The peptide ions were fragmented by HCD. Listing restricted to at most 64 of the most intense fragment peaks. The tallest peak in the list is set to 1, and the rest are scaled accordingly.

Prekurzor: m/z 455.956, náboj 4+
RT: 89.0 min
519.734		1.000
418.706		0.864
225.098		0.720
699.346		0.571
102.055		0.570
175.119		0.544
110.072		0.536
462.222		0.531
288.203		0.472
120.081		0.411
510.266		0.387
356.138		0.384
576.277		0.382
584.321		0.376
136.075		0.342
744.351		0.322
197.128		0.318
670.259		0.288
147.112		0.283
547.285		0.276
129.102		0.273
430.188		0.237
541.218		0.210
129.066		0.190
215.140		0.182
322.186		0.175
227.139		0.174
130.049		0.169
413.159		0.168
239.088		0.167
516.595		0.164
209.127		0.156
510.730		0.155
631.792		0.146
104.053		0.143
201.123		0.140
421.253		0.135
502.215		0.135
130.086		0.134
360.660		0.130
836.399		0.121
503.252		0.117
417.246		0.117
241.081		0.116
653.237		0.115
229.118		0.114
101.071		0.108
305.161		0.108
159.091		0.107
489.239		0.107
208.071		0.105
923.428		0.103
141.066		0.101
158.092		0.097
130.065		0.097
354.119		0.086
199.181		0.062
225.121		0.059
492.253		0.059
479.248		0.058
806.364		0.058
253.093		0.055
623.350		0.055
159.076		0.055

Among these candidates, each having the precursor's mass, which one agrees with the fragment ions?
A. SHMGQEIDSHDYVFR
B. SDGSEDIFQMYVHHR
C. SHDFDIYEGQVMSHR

SHMGQEIDSHDYVFR, choice A. b and y ions with a match: 16 for A, 2 for B and 2 for C.

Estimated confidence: 99%
Marked peaks: 519.734: y_8²⁺ | 418.706: y_6²⁺ | 225.098: b_2 | 699.346: y_5 | 102.055: imm. E | 175.119: y_1 | 110.072: imm. H | 462.222: y_7²⁺ | 120.081: imm. F | 356.138: b_3 | 576.277: y_9²⁺ | 584.321: y_4 | 136.075: imm. Y | 670.259: b_6 | 541.218: b_5 | 322.186: y_2 | 413.159: b_4 | 510.730: y_8-H2O²⁺ | 631.792: y_10-H2O²⁺ | 104.053: imm. M | 201.123: int(ID-CO) | 421.253: y_3 | 836.399: y_6 | 653.237: b_6-NH3 | 229.118: int(ID) | 101.071: imm. Q | 305.161: y_2-NH3 | 923.428: y_7 | 158.092: y_1-NH3 | 253.093: int(HD)